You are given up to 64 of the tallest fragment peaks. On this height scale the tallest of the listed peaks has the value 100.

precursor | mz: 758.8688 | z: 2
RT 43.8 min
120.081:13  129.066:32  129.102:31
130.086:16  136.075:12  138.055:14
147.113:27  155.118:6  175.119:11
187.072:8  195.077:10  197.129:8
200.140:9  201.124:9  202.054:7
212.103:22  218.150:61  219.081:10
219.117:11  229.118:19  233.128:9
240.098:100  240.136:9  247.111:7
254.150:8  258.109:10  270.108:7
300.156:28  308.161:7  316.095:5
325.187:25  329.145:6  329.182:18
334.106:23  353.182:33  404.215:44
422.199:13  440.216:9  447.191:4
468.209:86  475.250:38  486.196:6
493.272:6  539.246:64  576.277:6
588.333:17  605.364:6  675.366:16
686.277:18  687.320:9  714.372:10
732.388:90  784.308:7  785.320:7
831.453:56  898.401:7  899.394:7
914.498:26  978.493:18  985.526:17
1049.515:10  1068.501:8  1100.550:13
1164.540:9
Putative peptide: (pyro)-QQIDAM(ox)VGSLAGEAK
Confidence: 99%
Alternatives: none in contention
Mods: cyclisation to pyroglutamate on the N-terminus and oxidation on M6
Precursor mass error: -0.6 ppm
Share of listed intensity explained: 82%
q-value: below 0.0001
From protein: Transcription initiation factor TFIID subunit 5 (TAF5, Q15542)
Position in protein: 350-364
Precursor neutral mass: 1515.723 Da
Residues the ladder does not order: Q1-Q2, G12-E13
Peak annotations:
- y1, 147.113
- y2, 218.150
- y4, 404.215
- y5, 475.250
- y6, 588.333
- y7, 675.366
- y8, 732.388
- y9, 831.453
- y10, 978.493
- b2, 240.098
- b3, 353.182
- b4, 468.209
- b5, 539.246
- b6, 686.277
- y1-H2O, 129.102
- y1-NH3, 130.086
- y2-H2O, 200.140
- y2-NH3, 201.124
- y3-H2O, 329.182
- y8-H2O, 714.372
- y10-CH4SO, 914.498
- y11-CH4SO, 985.526
- y12-CH4SO, 1100.550
- a2, 212.103
- a3, 325.187
- a4, 440.216
- internal-AG, 129.066
- internal-DA, 187.072
- internal-AM(ox), 219.081
- internal-M(ox)V-CO, 219.117
- internal-ID, 229.118
- internal-M(ox)V, 247.111
- internal-AGE, 258.109
- internal-IDA, 300.156
- internal-AGEA, 329.145
- internal-DAM(ox), 334.106
- internal-IDAM(ox), 447.191

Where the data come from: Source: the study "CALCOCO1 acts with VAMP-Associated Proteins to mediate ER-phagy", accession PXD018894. The sample is from Homo sapiens. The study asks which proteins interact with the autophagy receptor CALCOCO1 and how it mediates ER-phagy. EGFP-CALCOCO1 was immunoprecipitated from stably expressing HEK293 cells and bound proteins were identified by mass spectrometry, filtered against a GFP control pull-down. Conditions of this sample: strain: Flp-In T-REx HEK293; material: cell lysate; genotype: stable expression of EGFP-CALCOCO1; treatment: bait: EGFP-CALCOCO1; extract: GFP immunoprecipitate. Peptides were produced with trypsin as the protease. The spectra come from Q Exactive, and fragmentation was by HCD.